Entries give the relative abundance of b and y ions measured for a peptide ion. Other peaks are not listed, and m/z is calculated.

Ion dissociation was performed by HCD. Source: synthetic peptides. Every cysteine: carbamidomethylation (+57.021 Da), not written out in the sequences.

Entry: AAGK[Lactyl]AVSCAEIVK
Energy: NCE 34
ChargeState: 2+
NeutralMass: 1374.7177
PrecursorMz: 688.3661
m_z: [143.081,147.113,246.181,329.182,359.265,400.219,471.256,488.308,588.818]
h: [408,612,226,999,222,495,221,135,107]
annotation: ["b2","y1","y2","b7(2+)","y3","b4","b5","y4","y10(2+)"]

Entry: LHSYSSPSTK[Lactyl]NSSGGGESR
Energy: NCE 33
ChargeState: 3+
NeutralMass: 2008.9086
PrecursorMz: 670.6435
m_z: [175.119,251.150,253.122,262.151,338.182,368.665,391.194,448.215,501.246,505.237,525.744,562.258,576.268,580.783,588.278,649.290,668.310,675.310,681.320,736.322,772.362,850.365,859.394,960.442,1050.481,1151.529,1160.558,1238.561,1274.601,1335.614]
h: [57,451,10,248,147,15,20,62,65,196,22,643,11,16,84,686,68,310,12,706,36,999,89,162,175,64,89,56,29,16]
annotation: ["y1","b2","y5(2+)","y2","b3","y8(2+)","y3","y4","b4","y5","y10(2+)","y6","y11(2+)","b10(2+)","b5","y7","y13(2+)","b6","b12(2+)","y8","b7","y9","b8","b9","y10","y11","b10","y12","b11","y13"]

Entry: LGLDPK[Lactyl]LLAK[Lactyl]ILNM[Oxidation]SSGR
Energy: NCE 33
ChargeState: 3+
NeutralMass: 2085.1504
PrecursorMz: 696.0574
m_z: [171.113,175.119,232.140,284.197,319.172,334.145,390.687,399.224,406.204,547.287,553.240,667.283,696.393,780.367,809.477,844.474,893.451,922.561,993.598,1093.567,1164.604,1193.714,1277.688,1306.798,1390.772]
h: [151,204,94,67,139,56,55,282,365,37,251,856,373,999,508,38,528,283,471,195,128,247,94,57,36]
annotation: ["b2","y1","y2","b3","y3","y6(2+)","y7(2+)","b4","y4","y9(2+)","y5","y6","b6","y7","b7","y14(2+)","y8","b8","b9","y9","y10","b10","y11","b11","y12"]

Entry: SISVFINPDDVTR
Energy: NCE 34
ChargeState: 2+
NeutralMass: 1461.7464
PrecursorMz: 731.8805
m_z: [175.119,201.123,288.155,351.674,375.235,490.262,702.342,816.385,929.469,1076.537,1175.605,1262.638]
h: [688,513,320,54,187,261,708,817,523,999,199,462]
annotation: ["y1","b2","b3","y6(2+)","y3","y4","y6","y7","y8","y9","y10","y11"]

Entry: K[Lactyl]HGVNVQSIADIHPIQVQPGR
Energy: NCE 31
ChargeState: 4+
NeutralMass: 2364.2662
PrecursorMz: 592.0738
m_z: [165.100,175.119,232.140,247.640,304.661,329.193,338.182,354.195,395.204,399.235,418.225,447.761,457.252,461.741,494.272,516.291,518.283,572.833,608.315,611.315,630.346,665.865,684.379,707.383,722.407,736.386,765.923,797.463,829.952,835.442,841.455,894.516,922.474,1031.574,1035.558,1144.659,1259.686,1330.723]
h: [24,999,14,40,91,224,126,253,110,146,161,20,301,61,102,347,102,133,467,46,253,307,35,335,126,19,468,64,48,101,38,729,50,86,15,13,21,13]
annotation: ["y3(2+)","y1","y2","b4(2+)","b5(2+)","y3","b2","b6(2+)","b3","y7(2+)","b7(2+)","y8(2+)","y4","b8(2+)","b4","y9(2+)","b9(2+)","y10(2+)","b5","b11(2+)","y11(2+)","y12(2+)","y6","b6","y13(2+)","b13(2+)","y14(2+)","y7","y15(2+)","b7","b15(2+)","y8","b8","y9","b9","y10","y11","y12"]

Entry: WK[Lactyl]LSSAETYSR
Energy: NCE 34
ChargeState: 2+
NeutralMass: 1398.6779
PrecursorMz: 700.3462
m_z: [175.119,262.151,387.203,425.214,500.287,526.262,655.305,726.342,813.374,900.406,1013.490,1213.606]
h: [219,24,252,26,59,106,52,91,159,608,999,196]
annotation: ["y1","y2","b2","y3","b3","y4","y5","y6","y7","y8","y9","y10"]

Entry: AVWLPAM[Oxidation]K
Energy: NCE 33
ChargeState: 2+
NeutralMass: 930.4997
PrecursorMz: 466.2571
m_z: [147.113,171.113,231.623,294.148,357.192,365.185,462.238,470.276,575.322,761.401]
h: [44,151,21,172,78,67,999,16,169,92]
annotation: ["y1","b2","y4(2+)","y2","b3","y3","y4","b4","y5","y6"]

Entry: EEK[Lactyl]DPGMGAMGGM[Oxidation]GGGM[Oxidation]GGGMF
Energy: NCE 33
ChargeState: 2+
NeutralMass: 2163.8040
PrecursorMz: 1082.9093
m_z: [166.086,259.092,297.127,459.209,468.191,574.235,615.227,672.248,728.310,786.291,859.350,916.372,987.409,1047.369,1118.449,1175.471,1591.583]
h: [219,180,439,908,168,282,261,376,271,398,999,454,914,491,444,283,205]
annotation: ["y1","b2","y2","b3","y5","b4","y6","y7","b6","y9","b7","b8","b9","y12","b10","b11","y18"]

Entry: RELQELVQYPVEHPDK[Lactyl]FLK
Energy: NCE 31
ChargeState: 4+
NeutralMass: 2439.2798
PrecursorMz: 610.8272
m_z: [147.113,204.136,260.197,328.672,385.214,399.235,407.265,410.234,427.899,434.748,478.764,498.777,527.294,543.285,580.309,592.819,595.658,607.381,641.346,656.336,722.877,769.420,786.906,819.461,836.441,868.489,892.983,956.520,996.547,1017.518,1085.563,1159.611,1184.631,1281.684,1444.747]
h: [323,73,79,94,125,215,62,66,42,25,42,23,267,104,79,68,4,118,713,999,328,651,83,363,68,317,17,107,144,6,109,11,34,177,31]
annotation: ["y1","y3(2+)","y2","b5(2+)","b6(2+)","b3","y3","y6(2+)","y10(3+)","b7(2+)","y7(2+)","b8(2+)","b4","y8(2+)","b9(2+)","y9(2+)","y14(3+)","y4","y10(2+)","b5","y11(2+)","b6","y12(2+)","y6","y13(2+)","b7","y14(2+)","y7","b8","b16(2+)","y8","b9","y9","y10","y11"]

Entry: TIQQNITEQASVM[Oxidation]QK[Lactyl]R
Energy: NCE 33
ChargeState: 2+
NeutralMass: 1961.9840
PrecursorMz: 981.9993
m_z: [175.119,215.139,343.198,375.235,503.294,585.299,650.329,698.383,836.429,907.467,1035.525,1164.568,1265.615,1378.699,1492.742,1620.801]
h: [541,206,218,141,163,222,274,158,416,350,297,283,999,278,340,164]
annotation: ["y1","b2","b3","y2","y3","b5","y4","b6","y6","y7","y8","y9","y10","y11","y12","y13"]

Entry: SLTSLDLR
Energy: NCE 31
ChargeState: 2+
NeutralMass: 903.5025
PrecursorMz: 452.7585
m_z: [175.119,201.123,258.661,288.203,302.171,302.177,352.701,403.230,502.287,516.314,603.346,617.314,704.394,817.478]
h: [172,419,1,620,73,73,4,87,3,118,316,7,999,4]
annotation: ["y1","b2","y4(2+)","y2","b3","y5(2+)","y6(2+)","y3","b5","y4","y5","b6","y6","y7"]